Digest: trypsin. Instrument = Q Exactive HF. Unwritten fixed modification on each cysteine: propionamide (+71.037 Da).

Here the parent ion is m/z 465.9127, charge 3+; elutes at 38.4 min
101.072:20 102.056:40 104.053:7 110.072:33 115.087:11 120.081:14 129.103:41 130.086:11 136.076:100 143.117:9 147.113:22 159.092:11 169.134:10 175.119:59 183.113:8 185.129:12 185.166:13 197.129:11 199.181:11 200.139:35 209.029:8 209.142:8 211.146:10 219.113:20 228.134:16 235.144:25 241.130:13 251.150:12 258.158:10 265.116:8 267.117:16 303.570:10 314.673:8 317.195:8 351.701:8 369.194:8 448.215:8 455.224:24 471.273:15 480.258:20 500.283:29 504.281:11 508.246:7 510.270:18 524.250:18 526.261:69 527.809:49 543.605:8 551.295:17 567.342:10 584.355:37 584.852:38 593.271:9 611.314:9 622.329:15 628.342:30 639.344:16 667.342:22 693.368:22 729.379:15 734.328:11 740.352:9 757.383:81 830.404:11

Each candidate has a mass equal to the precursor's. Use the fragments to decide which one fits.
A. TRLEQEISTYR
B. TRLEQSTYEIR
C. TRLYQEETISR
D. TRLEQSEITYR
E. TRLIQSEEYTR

A
How many b and y ions match? 9 for A, 6 for B, 3 for C, 6 for D and 3 for E.

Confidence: 0.99
Peak assignments:
175.119  y1
526.261  y4
639.344  y5
258.158  b2
500.283  b4
628.342  b5
314.673  b5(2+)
757.383  b6
611.314  b10(2+)
508.246  y4-H2O
241.130  b2-NH3
740.352  b6-NH3
101.072  imm. Q
102.056  imm. E
136.076  imm. Y